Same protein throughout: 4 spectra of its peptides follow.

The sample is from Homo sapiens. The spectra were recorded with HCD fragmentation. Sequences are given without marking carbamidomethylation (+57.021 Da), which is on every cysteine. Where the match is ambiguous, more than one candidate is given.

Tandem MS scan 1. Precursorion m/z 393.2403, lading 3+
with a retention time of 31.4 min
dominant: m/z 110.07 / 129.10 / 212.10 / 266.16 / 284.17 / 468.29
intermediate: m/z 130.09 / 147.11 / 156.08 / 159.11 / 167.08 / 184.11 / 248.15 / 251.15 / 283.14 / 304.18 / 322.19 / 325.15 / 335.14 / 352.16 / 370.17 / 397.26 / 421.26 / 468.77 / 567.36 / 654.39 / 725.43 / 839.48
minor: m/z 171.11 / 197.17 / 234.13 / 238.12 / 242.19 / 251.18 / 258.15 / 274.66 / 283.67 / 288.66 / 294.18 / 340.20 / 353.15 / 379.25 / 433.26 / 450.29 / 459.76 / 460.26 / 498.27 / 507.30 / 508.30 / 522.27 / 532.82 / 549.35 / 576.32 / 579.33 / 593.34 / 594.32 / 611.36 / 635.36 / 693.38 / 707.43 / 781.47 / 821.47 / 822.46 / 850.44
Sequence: LKPNASVALHK (99%)
Fragment ions: y1 = 147.11; y2 = 284.17; y3 = 397.26; y4 = 468.29; y5 = 567.36; y6 = 654.39; y7 = 725.43; y8 = 839.48; y9^2 = 468.77; y10^2 = 532.82; b2 = 242.19; b6 = 611.36; b8 = 781.47; y1-H2O = 129.10; y1-NH3 = 130.09; y2-H2O = 266.16; y3-H2O = 379.25; y4-H2O = 450.29; y7-H2O = 707.43; y8-H2O = 821.47; y9-H2O^2 = 459.76; y9-NH3^2 = 460.26; b5-NH3 = 507.30; b6-H2O = 593.34; b6-NH3 = 594.32; int(ASV) = 258.15; int(PNA) = 283.14; int(ALH) = 322.19; int(KPN) = 340.20; int(PNAS) = 370.17; int(VALH) = 421.26; imm(H) = 110.07

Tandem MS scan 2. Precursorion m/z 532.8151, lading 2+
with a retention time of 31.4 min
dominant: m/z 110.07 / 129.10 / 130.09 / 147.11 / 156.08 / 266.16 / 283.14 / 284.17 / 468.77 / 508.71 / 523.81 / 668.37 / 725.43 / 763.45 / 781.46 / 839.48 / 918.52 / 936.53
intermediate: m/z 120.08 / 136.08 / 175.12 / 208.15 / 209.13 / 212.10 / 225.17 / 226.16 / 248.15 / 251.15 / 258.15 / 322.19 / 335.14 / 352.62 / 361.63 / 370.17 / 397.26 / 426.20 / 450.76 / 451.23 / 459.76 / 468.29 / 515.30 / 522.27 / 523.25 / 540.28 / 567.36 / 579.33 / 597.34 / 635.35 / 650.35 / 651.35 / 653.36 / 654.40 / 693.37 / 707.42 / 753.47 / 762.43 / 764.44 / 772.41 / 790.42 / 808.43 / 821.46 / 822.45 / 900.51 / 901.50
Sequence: KPNASVALHK (99%)
Fragment ions: y1 = 147.11; y2 = 284.17; y3 = 397.26; y4 = 468.29; y5 = 567.36; y6 = 654.40; y7 = 725.43; y8 = 839.48; y9 = 936.53; y9^2 = 468.77; b2 = 226.16; b6 = 597.34; b7 = 668.37; b8 = 781.46; b9 = 918.52; b9^2 = 459.76; y1-H2O = 129.10; y1-NH3 = 130.09; y2-H2O = 266.16; y7-H2O = 707.42; y8-H2O = 821.46; y8-NH3 = 822.45; b2-H2O = 208.15; b2-NH3 = 209.13; b3-H2O = 322.19; b6-H2O = 579.33; b7-NH3 = 651.35; b8-H2O = 763.45; b8-NH3 = 764.44; b9-H2O = 900.51; b9-H2O^2 = 450.76; precursor-H2O^2 = 523.81; int(PN) = 212.10; int(LH) = 251.15; int(ASV) = 258.15; int(PNA) = 283.14; int(PNAS) = 370.17; int(PNASVA) = 540.28; imm(H) = 110.07

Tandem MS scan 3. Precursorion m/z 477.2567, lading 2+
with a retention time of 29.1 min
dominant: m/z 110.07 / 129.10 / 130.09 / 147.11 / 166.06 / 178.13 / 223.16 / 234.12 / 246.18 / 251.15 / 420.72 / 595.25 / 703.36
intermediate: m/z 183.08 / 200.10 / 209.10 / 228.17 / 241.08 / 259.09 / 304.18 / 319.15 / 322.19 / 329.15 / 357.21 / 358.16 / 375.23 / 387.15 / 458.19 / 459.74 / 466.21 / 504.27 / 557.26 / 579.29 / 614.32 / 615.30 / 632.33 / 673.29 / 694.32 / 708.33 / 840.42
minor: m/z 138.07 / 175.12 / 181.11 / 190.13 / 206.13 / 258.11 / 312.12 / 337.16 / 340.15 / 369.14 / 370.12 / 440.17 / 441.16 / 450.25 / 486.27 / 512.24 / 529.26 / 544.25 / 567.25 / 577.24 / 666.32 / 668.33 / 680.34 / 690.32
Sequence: LHAQEEVK (99%)
Fragment ions: y1 = 147.11; y2 = 246.18; y3 = 375.23; y4 = 504.27; y5 = 632.33; y6 = 703.36; y7 = 840.42; y7^2 = 420.72; b2 = 251.15; b3 = 322.19; b4 = 450.25; b5 = 579.29; b6 = 708.33; y1-H2O = 129.10; y1-NH3 = 130.09; y2-H2O = 228.17; y3-H2O = 357.21; y5-H2O = 614.32; y5-NH3 = 615.30; b3-H2O = 304.18; b6-H2O = 690.32; a2 = 223.16; a6 = 680.34; int(HA-CO) = 181.11; int(AQ) = 200.10; int(HA) = 209.10; int(EE-H2O) = 241.08; int(QE) = 258.11; int(EE) = 259.09; int(AQE) = 329.15; int(HAQ) = 337.16; int(EEV-H2O) = 340.15; int(EEV) = 358.16; int(QEE-H2O) = 369.14; int(QEE) = 387.15; int(AQEE) = 458.19; int(HAQE) = 466.21; imm(H) = 110.07

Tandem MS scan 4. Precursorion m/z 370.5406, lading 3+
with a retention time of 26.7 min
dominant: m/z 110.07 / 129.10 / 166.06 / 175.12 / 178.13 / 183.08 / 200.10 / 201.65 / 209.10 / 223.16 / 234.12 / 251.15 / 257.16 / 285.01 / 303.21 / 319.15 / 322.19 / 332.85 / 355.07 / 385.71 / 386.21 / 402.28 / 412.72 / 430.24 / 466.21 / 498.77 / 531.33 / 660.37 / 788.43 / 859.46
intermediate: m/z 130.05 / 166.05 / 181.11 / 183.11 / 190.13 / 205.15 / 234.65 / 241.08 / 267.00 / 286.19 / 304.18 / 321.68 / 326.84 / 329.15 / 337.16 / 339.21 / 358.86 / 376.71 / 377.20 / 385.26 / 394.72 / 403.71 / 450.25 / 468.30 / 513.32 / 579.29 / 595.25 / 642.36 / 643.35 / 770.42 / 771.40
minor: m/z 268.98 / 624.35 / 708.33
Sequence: LHAQEEVKR (99%)
Fragment ions: y1 = 175.12; y2 = 303.21; y3 = 402.28; y3^2 = 201.65; y4 = 531.33; y5 = 660.37; y6 = 788.43; y6^2 = 394.72; y7 = 859.46; y7^2 = 430.24; y8^2 = 498.77; y8^3 = 332.85; b2 = 251.15; b3 = 322.19; b4 = 450.25; b5 = 579.29; b6 = 708.33; y2-NH3 = 286.19; y3-NH3 = 385.26; y4-H2O = 513.32; y4-H2O^2 = 257.16; y5-H2O = 642.36; y5-H2O^2 = 321.68; y6-H2O = 770.42; y6-NH3 = 771.40; y6-H2O^2 = 385.71; y6-NH3^2 = 386.21; b3-H2O = 304.18; a2 = 223.16; int(HA-CO) = 181.11; int(AQ) = 200.10; int(HA) = 209.10; int(AQE) = 329.15; int(HAQ) = 337.16; int(HAQE) = 466.21; imm(H) = 110.07

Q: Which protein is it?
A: 26S proteasome regulatory subunit 6B (PSMC4, P43686).

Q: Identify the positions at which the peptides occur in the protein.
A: LHAQEEVK (73-80), LHAQEEVKR (73-81), LKPNASVALHK (124-134), KPNASVALHK (125-134).

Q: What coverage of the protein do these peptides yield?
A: The sequence coverage is 20 of 418 residues, equal to 5%.